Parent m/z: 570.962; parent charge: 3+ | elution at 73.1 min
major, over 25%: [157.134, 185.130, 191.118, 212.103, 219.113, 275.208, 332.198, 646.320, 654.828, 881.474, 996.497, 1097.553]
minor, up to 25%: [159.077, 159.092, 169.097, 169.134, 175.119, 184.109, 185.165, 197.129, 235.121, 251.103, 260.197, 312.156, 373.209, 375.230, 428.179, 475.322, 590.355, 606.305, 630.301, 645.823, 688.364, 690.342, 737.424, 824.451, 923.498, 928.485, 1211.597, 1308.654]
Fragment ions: y2 +KK at 275.208, y4 +TV at 475.322, y5 +D at 590.355, y6 +F at 737.424, y7 +S at 824.451, y8 +G at 881.474, y9 +D at 996.497, y10 +T at 1097.553, y11 +N at 1211.597, y11^2 at 606.305, y12 +P at 1308.654, y12^2 at 654.828, y13^2 +A at 690.342, b2 +FA at 219.113, b3 +L at 332.198, y12-H2O^2 at 645.823, y12-NH3^2 at 646.320, a2 at 191.118, internal AL-CO at 157.134, internal AP at 169.097, internal PN-CO at 184.109, internal AL at 185.130, internal PN at 212.103, internal PNTD at 428.179
Top candidate: FALAPNTDGSFDTVKK 99%
Mods: none | Chemical formula: C77H119N19O25 | Calculated mass: 1709.8625 Da | Matched intensity: 75% | Cleavages seen: 12 of 15 | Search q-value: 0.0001 | Measured neutral mass: 1709.864 Da

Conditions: The sample was taken from Bombyx mori. Cryo-milled whole animals lysed in LDS/DTT, short NuPAGE gel run, in-gel trypsin digestion, C18 StageTips; 50 cm C18 nanoLC, Orbitrap Exploris 480, positive mode, top-20 DDA; MaxQuant LFQ. Recorded for this sample: material: whole animal; time: egg, freshly laid (white); stage: egg. The sample was digested using trypsin. Mass spectrometer: Orbitrap Exploris 480. Fragmentation method: HCD.